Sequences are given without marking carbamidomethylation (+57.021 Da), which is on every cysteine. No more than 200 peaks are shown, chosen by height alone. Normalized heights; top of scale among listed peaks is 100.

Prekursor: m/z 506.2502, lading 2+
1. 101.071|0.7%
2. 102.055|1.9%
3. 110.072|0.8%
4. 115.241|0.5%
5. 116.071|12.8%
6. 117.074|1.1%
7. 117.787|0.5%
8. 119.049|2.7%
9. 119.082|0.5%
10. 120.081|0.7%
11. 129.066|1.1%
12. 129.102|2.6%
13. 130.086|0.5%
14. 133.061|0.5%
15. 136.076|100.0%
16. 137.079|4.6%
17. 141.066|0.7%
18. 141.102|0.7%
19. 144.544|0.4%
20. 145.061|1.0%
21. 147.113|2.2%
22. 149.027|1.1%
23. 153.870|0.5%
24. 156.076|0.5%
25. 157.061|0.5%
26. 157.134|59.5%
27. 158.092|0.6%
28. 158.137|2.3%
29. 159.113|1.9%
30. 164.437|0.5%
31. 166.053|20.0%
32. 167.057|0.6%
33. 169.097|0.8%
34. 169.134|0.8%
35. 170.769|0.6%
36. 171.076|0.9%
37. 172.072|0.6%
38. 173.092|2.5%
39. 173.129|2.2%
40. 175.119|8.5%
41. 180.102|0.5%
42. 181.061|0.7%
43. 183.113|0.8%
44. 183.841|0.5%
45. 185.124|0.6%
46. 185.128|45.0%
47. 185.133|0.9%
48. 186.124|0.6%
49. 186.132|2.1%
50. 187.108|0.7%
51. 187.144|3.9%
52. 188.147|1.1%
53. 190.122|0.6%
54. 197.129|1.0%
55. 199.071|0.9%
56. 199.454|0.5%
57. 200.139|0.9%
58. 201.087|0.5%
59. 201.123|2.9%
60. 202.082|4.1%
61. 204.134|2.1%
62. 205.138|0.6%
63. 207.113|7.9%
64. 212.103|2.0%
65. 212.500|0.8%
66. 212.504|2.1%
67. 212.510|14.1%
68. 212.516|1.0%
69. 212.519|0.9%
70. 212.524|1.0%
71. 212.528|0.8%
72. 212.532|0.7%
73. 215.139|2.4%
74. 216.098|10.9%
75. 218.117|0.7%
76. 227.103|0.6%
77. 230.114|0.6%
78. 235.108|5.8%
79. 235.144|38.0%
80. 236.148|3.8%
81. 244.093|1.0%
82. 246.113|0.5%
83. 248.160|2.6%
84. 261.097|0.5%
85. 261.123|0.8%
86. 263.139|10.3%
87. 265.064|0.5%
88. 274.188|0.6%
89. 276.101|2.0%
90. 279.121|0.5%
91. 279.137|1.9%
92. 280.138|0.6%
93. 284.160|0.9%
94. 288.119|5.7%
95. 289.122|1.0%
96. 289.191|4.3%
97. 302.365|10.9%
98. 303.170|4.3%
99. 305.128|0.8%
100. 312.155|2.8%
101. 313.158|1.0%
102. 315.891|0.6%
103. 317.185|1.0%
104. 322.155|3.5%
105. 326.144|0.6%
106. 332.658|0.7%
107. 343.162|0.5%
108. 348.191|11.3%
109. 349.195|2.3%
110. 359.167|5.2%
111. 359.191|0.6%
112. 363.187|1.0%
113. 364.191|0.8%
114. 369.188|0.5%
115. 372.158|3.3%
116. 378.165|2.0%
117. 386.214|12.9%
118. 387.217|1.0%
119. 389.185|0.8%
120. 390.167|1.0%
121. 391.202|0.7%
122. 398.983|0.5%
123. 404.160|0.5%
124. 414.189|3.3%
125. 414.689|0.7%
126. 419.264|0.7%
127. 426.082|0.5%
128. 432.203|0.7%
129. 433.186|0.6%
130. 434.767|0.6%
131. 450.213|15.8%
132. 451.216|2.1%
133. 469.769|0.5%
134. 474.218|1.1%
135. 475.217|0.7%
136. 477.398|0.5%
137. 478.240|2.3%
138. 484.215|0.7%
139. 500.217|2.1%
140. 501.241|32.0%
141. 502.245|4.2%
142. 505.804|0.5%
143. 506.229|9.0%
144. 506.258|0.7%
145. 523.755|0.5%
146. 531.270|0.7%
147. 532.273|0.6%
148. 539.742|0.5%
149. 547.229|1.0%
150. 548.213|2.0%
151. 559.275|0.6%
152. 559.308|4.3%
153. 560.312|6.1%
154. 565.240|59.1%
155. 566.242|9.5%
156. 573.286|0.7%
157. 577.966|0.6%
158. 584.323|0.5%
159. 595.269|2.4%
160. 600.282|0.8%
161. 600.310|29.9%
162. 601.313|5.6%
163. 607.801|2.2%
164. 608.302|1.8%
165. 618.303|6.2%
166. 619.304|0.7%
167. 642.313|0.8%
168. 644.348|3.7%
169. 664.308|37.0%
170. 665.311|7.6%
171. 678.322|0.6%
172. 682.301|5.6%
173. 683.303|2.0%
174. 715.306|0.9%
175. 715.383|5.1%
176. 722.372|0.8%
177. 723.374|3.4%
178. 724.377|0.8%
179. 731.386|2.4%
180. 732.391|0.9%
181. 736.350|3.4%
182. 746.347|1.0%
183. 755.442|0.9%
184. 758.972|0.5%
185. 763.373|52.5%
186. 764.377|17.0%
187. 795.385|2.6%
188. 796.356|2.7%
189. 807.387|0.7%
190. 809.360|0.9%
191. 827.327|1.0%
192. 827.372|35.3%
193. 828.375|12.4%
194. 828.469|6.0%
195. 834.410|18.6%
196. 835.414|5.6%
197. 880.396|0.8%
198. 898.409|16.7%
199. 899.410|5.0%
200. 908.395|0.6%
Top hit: LAYVDQM[+15.9949]R
Estimated confidence: 0.99
PTMs: oxidation on M7
Elemental formula: C43H70N12O14S
Monoisotopic mass: 1010.4855 Da
Bond coverage: 7 of 7
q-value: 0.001
Organism: Legionella pneumophila
Precursor neutral mass: 1010.486 Da
Residues the ladder does not order: none
Ions assigned: {"101.071": "Q immonium", "136.076": "Y immonium", "137.079": "Y immonium 13C", "157.134": "a2", "158.092": "y1-NH3", "158.137": "a2 13C", "175.119": "y1", "185.128": "b2", "186.132": "b2 13C", "207.113": "int. AY-CO", "216.098": "int. DQ-CO", "235.108": "int. AY", "235.144": "int. YV-CO", "236.148": "int. YV-CO 13C", "244.093": "int. DQ", "263.139": "int. YV", "276.101": "int. QM[+15.9949]", "305.128": "y2-NH3", "322.155": "y2", "332.658": "y5(2+)", "343.162": "int. VDQ", "348.191": "b3", "349.195": "b3 13C", "378.165": "int. YVD", "386.214": "y3-CH4SO", "387.217": "y3-CH4SO 13C", "414.189": "y6(2+)", "414.689": "y6(2+) 13C", "432.203": "y3-H2O", "433.186": "y3-NH3", "450.213": "y3", "451.216": "y3 13C", "501.241": "y4-CH4SO", "502.245": "y4-CH4SO 13C", "547.229": "y4-H2O", "548.213": "y4-NH3", "565.240": "y4", "566.242": "y4 13C", "600.310": "y5-CH4SO", "601.313": "y5-CH4SO 13C", "664.308": "y5", "665.311": "y5 13C", "763.373": "y6-CH4SO", "764.377": "y6-CH4SO 13C", "809.360": "y6-H2O", "827.372": "y6", "828.375": "y6 13C", "834.410": "y7-CH4SO", "835.414": "y7-CH4SO 13C", "880.396": "y7-H2O", "898.409": "y7", "899.410": "y7 13C"}

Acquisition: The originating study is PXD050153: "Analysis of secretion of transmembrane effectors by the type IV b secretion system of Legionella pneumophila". The origin of the sample is Legionella pneumophila. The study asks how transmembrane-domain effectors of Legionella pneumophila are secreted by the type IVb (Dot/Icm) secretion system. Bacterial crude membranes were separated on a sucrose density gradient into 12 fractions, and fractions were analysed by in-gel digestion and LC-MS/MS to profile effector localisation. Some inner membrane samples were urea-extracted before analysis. The proteins had been digested by trypsin. Acquisition: HCD on Q Exactive.